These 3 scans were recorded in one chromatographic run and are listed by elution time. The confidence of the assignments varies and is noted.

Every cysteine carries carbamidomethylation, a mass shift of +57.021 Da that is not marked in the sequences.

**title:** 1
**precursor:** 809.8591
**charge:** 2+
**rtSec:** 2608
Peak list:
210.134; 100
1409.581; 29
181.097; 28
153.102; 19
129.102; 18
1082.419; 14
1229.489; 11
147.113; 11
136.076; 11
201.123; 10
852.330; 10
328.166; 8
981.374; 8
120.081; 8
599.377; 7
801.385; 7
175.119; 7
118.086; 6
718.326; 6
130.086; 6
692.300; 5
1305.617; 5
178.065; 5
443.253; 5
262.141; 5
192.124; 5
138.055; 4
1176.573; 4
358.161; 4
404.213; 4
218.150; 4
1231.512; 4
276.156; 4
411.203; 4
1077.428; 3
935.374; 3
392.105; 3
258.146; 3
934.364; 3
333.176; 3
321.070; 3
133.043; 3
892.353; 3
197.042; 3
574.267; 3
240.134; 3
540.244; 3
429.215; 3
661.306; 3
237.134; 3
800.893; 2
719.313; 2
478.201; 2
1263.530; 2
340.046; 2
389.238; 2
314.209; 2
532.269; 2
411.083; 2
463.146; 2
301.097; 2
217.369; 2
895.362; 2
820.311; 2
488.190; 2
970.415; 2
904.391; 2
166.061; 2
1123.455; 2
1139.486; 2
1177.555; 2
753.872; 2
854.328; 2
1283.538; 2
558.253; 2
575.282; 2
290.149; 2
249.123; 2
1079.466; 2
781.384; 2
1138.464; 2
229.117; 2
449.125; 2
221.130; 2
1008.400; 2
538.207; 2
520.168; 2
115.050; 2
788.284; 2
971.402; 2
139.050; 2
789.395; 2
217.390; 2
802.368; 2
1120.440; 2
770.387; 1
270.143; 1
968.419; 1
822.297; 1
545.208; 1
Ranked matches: no reliable match

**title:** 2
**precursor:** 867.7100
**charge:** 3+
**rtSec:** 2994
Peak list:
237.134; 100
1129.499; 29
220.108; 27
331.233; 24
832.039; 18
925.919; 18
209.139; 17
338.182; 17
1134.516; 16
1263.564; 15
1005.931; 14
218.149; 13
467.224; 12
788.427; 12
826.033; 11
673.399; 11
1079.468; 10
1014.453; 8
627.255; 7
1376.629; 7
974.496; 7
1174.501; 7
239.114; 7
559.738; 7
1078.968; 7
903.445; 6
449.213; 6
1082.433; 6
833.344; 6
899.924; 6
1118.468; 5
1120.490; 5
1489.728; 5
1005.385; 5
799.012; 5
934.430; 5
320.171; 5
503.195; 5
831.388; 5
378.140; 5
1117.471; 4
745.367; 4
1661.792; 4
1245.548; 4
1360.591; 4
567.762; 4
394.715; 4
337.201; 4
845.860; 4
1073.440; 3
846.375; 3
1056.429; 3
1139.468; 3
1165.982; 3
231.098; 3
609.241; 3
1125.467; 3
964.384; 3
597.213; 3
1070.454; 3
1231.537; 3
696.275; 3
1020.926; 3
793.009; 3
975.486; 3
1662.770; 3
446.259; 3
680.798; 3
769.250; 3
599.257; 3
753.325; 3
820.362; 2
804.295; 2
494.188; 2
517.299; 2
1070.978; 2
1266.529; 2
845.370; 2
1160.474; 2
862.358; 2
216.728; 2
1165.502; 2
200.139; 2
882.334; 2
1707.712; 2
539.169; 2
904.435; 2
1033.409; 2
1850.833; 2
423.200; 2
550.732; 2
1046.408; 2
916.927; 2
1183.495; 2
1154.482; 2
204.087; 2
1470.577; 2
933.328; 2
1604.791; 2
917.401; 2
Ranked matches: none found

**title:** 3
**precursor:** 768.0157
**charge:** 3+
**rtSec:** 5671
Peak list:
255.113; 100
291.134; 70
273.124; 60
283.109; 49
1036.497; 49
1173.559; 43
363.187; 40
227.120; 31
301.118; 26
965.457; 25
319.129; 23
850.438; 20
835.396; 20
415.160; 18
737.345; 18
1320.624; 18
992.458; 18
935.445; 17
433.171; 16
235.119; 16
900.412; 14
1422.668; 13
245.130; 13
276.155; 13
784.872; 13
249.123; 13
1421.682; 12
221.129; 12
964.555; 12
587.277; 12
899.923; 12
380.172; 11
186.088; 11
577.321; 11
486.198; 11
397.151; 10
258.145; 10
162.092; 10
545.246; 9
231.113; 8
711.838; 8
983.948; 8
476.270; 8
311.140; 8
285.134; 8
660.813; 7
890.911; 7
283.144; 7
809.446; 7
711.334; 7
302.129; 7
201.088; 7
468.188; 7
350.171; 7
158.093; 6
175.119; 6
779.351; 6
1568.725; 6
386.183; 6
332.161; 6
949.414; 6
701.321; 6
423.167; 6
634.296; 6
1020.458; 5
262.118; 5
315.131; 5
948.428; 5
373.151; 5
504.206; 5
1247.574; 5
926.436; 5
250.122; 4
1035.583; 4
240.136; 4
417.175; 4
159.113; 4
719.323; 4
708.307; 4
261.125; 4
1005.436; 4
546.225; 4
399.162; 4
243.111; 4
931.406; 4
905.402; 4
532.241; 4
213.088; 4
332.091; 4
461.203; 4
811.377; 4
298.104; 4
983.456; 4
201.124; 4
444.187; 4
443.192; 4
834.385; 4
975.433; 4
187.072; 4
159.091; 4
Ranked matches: unassigned

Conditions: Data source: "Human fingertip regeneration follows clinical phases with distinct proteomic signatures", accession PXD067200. The sample was sourced from Homo sapiens. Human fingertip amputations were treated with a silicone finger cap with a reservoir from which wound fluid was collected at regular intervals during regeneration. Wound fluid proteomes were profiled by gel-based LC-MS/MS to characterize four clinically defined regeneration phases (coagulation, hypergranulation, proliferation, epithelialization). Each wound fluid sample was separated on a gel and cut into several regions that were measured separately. Digestion protease: trypsin. These spectra were measured on Q Exactive HF.